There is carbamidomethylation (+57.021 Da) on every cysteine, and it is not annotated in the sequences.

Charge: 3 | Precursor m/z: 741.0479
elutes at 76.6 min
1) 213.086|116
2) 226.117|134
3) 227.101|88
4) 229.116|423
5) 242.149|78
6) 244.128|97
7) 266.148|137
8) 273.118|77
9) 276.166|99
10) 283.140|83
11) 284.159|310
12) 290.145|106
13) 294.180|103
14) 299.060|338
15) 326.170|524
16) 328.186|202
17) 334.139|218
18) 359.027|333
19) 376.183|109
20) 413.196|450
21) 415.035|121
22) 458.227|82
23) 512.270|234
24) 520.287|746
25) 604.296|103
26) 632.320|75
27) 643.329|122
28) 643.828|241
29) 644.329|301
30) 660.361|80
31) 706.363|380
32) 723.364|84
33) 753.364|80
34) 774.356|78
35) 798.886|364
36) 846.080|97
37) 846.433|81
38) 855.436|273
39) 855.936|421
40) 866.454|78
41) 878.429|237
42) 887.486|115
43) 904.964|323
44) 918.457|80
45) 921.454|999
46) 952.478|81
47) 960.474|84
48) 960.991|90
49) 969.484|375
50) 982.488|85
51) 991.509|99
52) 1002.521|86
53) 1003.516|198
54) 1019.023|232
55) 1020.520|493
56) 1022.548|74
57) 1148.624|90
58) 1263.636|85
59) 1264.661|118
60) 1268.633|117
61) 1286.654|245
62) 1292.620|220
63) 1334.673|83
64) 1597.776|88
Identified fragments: 229.116 -> int(VE) | 244.128 -> int(DK) | 266.148 -> b3-H2O | 276.166 -> y2 | 284.159 -> b3 | 326.170 -> int(PVE) | 328.186 -> int(VEV) | 334.139 -> int(DFA) | 376.183 -> int(LDF) | 413.196 -> b4 | 512.270 -> b5 | 520.287 -> y4 | 632.320 -> y10²⁺ | 706.363 -> y5 | 798.886 -> y13²⁺ | 846.433 -> y14-H2O²⁺ | 855.436 -> y14²⁺ | 855.936 -> y14²⁺ isotope | 904.964 -> y15²⁺ | 921.454 -> y7 | 960.474 -> y16-H2O²⁺ | 960.991 -> y16-NH3²⁺ | 969.484 -> y16²⁺ | 1002.521 -> y8-H2O | 1003.516 -> y8-NH3 | 1019.023 -> y17²⁺ | 1020.520 -> y8 | 1148.624 -> y9 | 1263.636 -> y10 | 1334.673 -> y11
First choice: SPVEVLDFADKVSQWPFTR [99%]
Modifications: none
Monoisotopic mass: 2220.1215 Da
Intensity explained: 65%
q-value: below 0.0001
From protein: Uncharacterized protein (PTTT1_LOCUS52116, A0A8J9TZC9)
Organism: Phaeodactylum tricornutum
Measured neutral mass: 2220.122 Da
Stretches of unproven order: S1-P2, D7-F8, S13-Q14, P16-F17, T18-R19

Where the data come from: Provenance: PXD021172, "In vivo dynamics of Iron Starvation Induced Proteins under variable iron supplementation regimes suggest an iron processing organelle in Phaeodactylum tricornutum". Species of origin: Phaeodactylum tricornutum. Sample conditions: material: cells. Digest: trypsin. Instrument | Q Exactive Plus.